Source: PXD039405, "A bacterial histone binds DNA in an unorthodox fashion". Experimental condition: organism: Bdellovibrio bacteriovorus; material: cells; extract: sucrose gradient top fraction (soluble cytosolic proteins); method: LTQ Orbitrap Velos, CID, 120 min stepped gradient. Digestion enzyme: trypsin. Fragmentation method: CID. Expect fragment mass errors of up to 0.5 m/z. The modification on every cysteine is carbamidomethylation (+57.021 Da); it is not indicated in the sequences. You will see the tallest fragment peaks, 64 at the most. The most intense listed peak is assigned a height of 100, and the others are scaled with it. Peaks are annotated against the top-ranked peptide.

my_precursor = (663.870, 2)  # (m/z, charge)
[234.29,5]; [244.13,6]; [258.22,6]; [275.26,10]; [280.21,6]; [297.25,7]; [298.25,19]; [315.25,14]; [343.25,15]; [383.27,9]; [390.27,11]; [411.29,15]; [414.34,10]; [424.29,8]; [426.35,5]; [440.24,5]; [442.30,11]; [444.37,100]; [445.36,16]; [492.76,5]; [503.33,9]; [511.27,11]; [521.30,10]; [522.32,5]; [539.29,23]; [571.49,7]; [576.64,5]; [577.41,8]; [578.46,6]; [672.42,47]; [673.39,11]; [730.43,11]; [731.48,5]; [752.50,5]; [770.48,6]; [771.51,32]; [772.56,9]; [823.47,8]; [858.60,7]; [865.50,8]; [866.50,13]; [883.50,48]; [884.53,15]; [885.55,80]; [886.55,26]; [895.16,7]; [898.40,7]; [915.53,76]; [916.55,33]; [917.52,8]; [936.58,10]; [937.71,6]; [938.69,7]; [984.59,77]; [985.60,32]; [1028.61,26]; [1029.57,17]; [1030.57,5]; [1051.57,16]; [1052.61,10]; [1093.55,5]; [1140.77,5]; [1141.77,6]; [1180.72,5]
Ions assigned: y2 (234.29), y4 (444.37), y6 (672.42), y7 (771.51), y8 (885.55), y9 (984.59), y9(2+) (492.76), y11 (1140.77), b3 (244.13), b4 (343.25), b5 (442.30), b8 (770.48), b9 (883.50), b11 (1093.55), b12 (1180.72), y4-18 (426.35), b5-18 (424.29), b6-17 (539.29), b8-18 (752.50), b9-18 (865.50), b9-17 (866.50), a4 (315.25), a5 (414.34), y4 iso1 (445.36), y6 iso1 (673.39), y7 iso1 (772.56), b9 iso1 (884.53), y8 iso1 (886.55), y9 iso1 (985.60)
Peptide call: GEGVVNVDIPLSK
Confidence: 0.99
PTMs: none
Elemental formula: C58H99N15O20
Matched intensity: 61%
Bonds covered: 10 of 12
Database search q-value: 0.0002
Protein's organism: Bdellovibrio bacteriovorus
Measured neutral mass: 1325.725 Da
Order taken from the database: G1-E2, P10-L11